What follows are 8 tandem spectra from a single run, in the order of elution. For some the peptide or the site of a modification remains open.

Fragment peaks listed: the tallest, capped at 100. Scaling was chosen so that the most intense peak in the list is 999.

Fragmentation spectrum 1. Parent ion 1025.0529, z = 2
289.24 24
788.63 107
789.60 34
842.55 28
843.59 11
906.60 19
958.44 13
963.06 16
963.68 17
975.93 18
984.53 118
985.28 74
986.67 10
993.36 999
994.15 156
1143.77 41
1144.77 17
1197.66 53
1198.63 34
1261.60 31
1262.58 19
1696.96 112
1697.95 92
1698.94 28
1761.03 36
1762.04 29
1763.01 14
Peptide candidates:
1. (itraq8)-IRVDILENQLM(ox)DNR	60%
Neutral mass: 2048.091 Da
Ions assigned:
788.63,b4
1143.77,b7
1761.03,b12
789.60,b4 M+1
1261.60,y10
1762.04,b12 M+1
289.24,y2
1262.58,y10 M+1
1144.77,b7 M+1

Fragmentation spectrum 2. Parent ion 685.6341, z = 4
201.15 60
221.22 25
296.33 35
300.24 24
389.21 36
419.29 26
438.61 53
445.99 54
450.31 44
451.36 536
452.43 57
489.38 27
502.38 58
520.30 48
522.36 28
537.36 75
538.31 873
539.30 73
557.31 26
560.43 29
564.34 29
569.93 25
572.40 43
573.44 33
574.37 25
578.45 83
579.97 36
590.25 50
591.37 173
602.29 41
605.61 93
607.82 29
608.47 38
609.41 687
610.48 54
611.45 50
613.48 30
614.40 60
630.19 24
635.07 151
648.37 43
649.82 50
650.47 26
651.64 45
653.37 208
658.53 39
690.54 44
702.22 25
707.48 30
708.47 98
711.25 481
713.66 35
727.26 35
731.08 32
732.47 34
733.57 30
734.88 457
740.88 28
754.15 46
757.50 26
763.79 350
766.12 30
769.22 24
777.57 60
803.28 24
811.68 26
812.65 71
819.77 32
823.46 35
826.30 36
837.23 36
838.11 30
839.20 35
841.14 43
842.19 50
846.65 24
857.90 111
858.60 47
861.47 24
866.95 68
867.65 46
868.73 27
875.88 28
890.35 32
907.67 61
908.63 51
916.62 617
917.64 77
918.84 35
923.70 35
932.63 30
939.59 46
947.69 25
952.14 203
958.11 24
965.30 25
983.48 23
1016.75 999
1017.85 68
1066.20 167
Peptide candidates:
1. (itraq8)-VIM(ox)IVTDGRPQDSVAEVASK(itraq8)	99%
Molecular formula: C104[13C]14H203N31[15N]2O38S | Share of listed intensity explained: 53% | Neutral mass: 2738.507 Da
Ions assigned:
1016.75,b16++
538.31,y2
609.41,y3
916.62,b14++
451.36,y1
653.37,b9++
952.14,b15++
591.37,y3-H2O
1066.20,b17++
857.90,b13-H2O++
708.47,y4
605.61,y9++
539.30,y2 M+1
777.57,b4
452.43,y1 M+1
610.48,y3 M+1

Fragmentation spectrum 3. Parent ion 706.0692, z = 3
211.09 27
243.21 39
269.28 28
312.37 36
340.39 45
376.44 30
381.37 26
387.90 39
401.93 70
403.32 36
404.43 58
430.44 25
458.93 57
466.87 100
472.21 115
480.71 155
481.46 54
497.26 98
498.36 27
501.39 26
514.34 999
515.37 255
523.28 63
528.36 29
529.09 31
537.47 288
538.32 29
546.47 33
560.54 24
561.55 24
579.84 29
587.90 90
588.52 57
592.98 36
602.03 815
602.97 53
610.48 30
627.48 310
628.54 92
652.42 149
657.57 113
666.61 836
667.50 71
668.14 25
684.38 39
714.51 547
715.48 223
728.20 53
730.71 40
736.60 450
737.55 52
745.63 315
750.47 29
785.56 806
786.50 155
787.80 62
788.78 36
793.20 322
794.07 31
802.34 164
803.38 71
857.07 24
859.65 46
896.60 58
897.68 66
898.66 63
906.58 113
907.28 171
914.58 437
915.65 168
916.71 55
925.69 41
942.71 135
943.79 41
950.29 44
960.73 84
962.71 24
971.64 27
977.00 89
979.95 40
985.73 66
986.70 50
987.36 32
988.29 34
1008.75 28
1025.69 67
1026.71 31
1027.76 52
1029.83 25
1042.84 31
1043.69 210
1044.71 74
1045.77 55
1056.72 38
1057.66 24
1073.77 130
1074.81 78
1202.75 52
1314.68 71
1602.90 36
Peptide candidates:
1. (itraq8)-VRLEGTLEEASLPLER	99%
Molecular formula: C85[13C]7H158N25[15N]O30 | Share of listed intensity explained: 75% | Neutral mass: 2115.186 Da
Ions assigned:
514.34,y4
666.61,b9++
602.03,b8++
785.56,y7
714.51,y6
736.60,b11-H2O++
914.58,y8
793.20,b12-H2O++
745.63,b11++
627.48,y5
537.47,b7++
515.37,y4 M+1
715.48,y6 M+1
1043.69,y9
907.28,b14++
915.65,y8 M+1
802.34,b12++
786.50,y7 M+1
480.71,b6++
942.71,b6-H2O
1073.77,b7
657.57,b9-H2O++
628.54,y5 M+1
960.73,b6
1074.81,b7 M+1
1044.71,y9 M+1
1314.68,y12
404.43,b1
896.60,y8-H2O
1202.75,b8
859.65,b5
943.79,b6-H2O M+1
1056.72,b7-NH3
1602.90,b12
376.44,a1
610.48,y5-NH3
971.64,b15++
430.44,b5++
857.07,y15++
1057.66,b7-NH3 M+1
560.54,b2

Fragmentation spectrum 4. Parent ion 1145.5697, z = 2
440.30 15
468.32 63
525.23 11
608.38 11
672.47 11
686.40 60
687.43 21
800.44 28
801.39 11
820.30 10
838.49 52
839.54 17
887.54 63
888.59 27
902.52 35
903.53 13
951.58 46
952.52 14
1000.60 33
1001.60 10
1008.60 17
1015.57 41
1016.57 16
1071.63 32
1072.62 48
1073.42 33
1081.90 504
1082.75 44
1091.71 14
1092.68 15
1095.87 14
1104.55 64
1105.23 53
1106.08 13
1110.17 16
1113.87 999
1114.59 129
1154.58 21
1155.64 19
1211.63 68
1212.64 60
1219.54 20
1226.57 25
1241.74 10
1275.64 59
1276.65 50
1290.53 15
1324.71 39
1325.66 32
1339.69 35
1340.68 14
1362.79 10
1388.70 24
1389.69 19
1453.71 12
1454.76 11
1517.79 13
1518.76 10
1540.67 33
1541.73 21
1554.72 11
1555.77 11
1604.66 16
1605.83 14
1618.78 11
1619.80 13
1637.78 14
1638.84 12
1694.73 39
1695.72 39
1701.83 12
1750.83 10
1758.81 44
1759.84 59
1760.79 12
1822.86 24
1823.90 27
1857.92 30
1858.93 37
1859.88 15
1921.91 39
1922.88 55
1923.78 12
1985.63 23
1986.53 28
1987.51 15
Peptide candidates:
1. (itraq8)-YGM(ox)TEIGM(ox)ALSNPLTEAR	90%
Molecular formula: C90[13C]7H160N25[15N]O33S2 | Share of listed intensity explained: 19% | Neutral mass: 2289.125 Da
Ions assigned:
887.54,y8
468.32,b1
686.40,y6
1275.64,y12
1276.65,y12 M+1
1072.62,b7
1015.57,b6
902.52,b5
1000.60,y9
1071.63,y10
800.44,y7
888.59,y8 M+1
1823.90,y17 M+1
1388.70,y13
1822.86,y17
687.43,y6 M+1
1389.69,y13 M+1
1016.57,b6 M+1
903.53,b5 M+1
1701.83,b13
801.39,y7 M+1
1001.60,y9 M+1

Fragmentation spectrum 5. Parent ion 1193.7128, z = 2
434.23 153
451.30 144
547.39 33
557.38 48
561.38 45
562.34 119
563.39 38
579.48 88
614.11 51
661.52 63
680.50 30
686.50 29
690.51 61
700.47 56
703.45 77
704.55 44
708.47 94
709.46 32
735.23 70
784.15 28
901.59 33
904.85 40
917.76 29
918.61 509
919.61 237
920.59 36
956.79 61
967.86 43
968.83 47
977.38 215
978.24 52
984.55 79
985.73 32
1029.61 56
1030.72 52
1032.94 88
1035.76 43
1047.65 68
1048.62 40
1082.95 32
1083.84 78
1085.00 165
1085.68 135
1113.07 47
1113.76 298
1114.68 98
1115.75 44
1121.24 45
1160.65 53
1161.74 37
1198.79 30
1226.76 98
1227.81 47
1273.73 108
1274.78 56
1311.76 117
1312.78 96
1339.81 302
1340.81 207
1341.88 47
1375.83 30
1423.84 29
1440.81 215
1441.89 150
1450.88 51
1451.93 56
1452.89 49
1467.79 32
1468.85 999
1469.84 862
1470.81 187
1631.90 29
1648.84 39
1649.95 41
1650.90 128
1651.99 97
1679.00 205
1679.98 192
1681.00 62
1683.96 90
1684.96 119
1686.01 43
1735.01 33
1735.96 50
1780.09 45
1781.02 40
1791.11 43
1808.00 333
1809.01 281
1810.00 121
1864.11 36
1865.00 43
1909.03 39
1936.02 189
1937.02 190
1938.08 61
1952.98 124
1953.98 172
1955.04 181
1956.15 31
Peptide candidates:
1. (itraq8)-EIRPALELLEPIEQK(itraq8)	99%
Molecular formula: C94[13C]14H184N26[15N]2O31 | Share of listed intensity explained: 67% | Neutral mass: 2385.411 Da
Ions assigned:
1468.85,b10
1469.84,b10 M+1
918.61,y5
1808.00,b13
1339.81,b9
1113.76,b7
1809.01,b13 M+1
919.61,y5 M+1
1440.81,a10
977.38,y14++
1340.81,b9 M+1
1679.00,b12
1679.98,b12 M+1
1937.02,b14 M+1
1936.02,b14
434.23,b1
451.30,y1
1085.68,a7
562.34,y2-NH3
1273.73,y8
1114.68,b7 M+1
1226.76,b8
708.47,y3
1683.96,y12
579.48,y2
984.55,b6
703.45,b3
1047.65,y6
1274.78,y8 M+1
1029.61,y6-H2O
1160.65,y7
1450.88,b10-H2O
1227.81,b8 M+1
561.38,y2-H2O
1780.09,a13
704.55,b3 M+1
1048.62,y6 M+1
563.39,y2-NH3 M+1
1161.74,y7 M+1
547.39,b2
901.59,y5-NH3
985.73,b6 M+1
709.46,y3 M+1
1198.79,a8
686.50,b3-NH3

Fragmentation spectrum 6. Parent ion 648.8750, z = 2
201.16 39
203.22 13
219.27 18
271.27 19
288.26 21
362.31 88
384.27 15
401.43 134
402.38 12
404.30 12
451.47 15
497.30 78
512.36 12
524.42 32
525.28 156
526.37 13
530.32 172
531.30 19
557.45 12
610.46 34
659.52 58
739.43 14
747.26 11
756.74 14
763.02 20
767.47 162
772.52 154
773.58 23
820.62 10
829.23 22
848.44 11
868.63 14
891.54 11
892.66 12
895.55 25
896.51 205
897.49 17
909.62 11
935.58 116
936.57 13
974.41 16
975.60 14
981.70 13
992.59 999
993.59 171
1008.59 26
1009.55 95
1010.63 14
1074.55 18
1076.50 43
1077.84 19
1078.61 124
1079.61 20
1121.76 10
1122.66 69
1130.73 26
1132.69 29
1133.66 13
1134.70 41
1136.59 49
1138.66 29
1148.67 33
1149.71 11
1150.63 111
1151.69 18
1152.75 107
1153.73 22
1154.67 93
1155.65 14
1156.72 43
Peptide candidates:
1. (itraq8)-GYLEELLR	99%
Molecular formula: C52[13C]7H97N14[15N]O17 | Share of listed intensity explained: 68% | Neutral mass: 1295.735 Da
Ions assigned:
992.59,b6-NH3
896.51,b5
530.32,y4
993.59,b6-NH3 M+1
767.47,b4
525.28,b2
772.52,y6
401.43,y3
935.58,y7
1009.55,b6
362.31,b1
497.30,a2
1122.66,b7
659.52,y5
610.46,a3
773.58,y6 M+1
288.26,y2
531.30,y4 M+1
897.49,b5 M+1
1010.63,b6 M+1
526.37,b2 M+1
936.57,y7 M+1
402.38,y3 M+1

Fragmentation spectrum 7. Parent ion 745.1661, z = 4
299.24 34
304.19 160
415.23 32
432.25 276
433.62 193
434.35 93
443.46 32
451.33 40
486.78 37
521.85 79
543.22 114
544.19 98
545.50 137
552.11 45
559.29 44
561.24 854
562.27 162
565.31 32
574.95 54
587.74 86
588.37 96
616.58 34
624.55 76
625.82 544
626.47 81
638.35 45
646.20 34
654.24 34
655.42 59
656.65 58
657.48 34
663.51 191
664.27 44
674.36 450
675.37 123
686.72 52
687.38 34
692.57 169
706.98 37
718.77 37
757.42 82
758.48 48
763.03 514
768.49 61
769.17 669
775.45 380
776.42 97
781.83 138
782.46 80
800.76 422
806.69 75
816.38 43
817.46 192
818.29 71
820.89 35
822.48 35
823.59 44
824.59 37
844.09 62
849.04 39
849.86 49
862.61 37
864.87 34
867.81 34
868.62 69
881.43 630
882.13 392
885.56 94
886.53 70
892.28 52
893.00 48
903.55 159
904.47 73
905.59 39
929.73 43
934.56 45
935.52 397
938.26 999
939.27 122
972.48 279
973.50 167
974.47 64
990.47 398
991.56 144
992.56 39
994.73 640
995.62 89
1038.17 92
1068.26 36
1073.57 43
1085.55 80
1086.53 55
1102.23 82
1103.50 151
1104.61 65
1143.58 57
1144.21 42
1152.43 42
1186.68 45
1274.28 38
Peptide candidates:
1. (itraq8)-EK(itraq8)PGQVSEVAQLISQTLEQER	99%
Molecular formula: C114[13C]14H217N35[15N]2O43 | Share of listed intensity explained: 53% | Neutral mass: 2976.635 Da
Ions assigned:
938.26,b12++
561.24,y4
994.73,b13++
881.43,b11++
674.36,y5
990.47,y8
935.52,a3
775.45,y6
972.48,y8-H2O
432.25,y3
817.46,b10++
562.27,y4 M+1
304.19,y2
903.55,y7
1103.50,y9
991.56,y8 M+1
675.37,y5 M+1
543.22,y4-H2O
776.42,y6 M+1
885.56,y7-H2O
434.35,b1
1038.17,b14++
757.42,y6-H2O
1102.23,b15++
1085.55,y9-H2O
904.47,y7 M+1
1104.61,y9 M+1
758.48,y6-H2O M+1
822.48,y14++
415.23,y3-NH3

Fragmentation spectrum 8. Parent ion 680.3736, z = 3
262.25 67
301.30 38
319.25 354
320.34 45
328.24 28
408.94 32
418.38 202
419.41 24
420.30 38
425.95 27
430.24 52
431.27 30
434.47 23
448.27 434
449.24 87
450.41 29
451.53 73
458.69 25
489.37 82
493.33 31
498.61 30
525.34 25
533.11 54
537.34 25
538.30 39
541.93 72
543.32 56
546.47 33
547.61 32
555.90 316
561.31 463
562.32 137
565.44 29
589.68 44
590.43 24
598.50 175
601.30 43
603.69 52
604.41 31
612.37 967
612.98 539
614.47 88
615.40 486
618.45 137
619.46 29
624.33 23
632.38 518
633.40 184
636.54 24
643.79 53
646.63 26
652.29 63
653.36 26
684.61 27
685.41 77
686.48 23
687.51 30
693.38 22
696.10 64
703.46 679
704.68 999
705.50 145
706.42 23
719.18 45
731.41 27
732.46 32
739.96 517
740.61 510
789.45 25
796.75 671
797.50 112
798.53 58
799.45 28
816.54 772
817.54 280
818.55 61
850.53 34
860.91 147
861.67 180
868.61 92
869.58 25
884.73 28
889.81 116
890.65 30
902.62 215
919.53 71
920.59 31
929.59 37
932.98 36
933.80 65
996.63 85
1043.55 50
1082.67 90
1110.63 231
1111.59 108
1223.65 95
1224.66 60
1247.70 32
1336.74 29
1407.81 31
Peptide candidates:
1. (itraq8)-IAESYQNILAAIEGSR	99%
Molecular formula: C82[13C]7H147N24[15N]O29 | Share of listed intensity explained: 73% | Neutral mass: 2038.099 Da
Ions assigned:
704.68,b10++
612.37,b8++
816.54,y8
703.46,y7
796.75,b12++
632.38,y6
739.96,b11++
615.40,y6-NH3
561.31,y5
448.27,y4
319.25,y3
555.90,b7++
817.54,y8 M+1
1110.63,b7
418.38,b1
633.40,y6 M+1
860.91,b13++
618.45,b3
562.32,y5 M+1
889.81,b14++
1111.59,b7 M+1
1223.65,b8
868.61,b5
1082.67,a7
614.47,y6-H2O
449.24,y4 M+1
996.63,b6
489.37,b2
685.41,y7-H2O
262.25,y2
1224.66,b8 M+1
543.32,y5-H2O
430.24,y4-H2O
1043.55,y10
929.59,y9
850.53,b5-H2O
408.94,y8++
1407.81,b10
687.51,b4-H2O
619.46,b3 M+1
1336.74,b9
869.58,b5 M+1
590.43,a3
419.41,b1 M+1

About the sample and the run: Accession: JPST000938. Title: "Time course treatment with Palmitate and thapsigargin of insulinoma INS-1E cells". The sample is from Rattus rattus. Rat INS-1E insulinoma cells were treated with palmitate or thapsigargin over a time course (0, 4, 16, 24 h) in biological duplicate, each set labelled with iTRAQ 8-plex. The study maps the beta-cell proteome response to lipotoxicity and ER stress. The sample: material: INS-1E insulinoma cells; strain: INS-1E. The protease here was trypsin. For these measurements the instrument was LTQ Orbitrap Velos and fragmentation was done by CID. MS2 resolution: low (0.5 m/z tolerance).